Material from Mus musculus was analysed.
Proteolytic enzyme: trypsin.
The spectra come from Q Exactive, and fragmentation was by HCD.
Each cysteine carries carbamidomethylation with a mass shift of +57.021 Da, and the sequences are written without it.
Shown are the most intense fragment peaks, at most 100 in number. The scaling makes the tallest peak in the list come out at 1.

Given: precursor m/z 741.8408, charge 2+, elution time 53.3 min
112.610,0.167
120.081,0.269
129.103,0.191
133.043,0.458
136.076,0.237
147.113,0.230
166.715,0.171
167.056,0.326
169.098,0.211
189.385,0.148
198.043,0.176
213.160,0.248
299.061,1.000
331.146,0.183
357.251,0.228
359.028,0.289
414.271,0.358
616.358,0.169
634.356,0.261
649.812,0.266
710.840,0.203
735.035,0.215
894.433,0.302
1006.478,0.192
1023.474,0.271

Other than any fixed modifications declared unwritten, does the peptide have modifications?
Nope.

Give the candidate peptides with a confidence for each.
LGCEEMEGYGPLK
Estimated probability: 0.99

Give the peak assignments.
147.113 (y1 +K); 357.251 (y3 +PL); 414.271 (y4 +G); 634.356 (y6 +GY); 894.433 (y8 +ME); 1023.474 (y9 +E); 331.146 (b3 +LGC); 129.103 (y1-H2O); 133.043 (immonium C(cam)); 136.076 (immonium Y)

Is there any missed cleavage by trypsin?
No site was missed.

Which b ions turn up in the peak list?
b3.

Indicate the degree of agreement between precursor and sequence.
Error in ppm: +9.4 (calculated m/z 741.8338).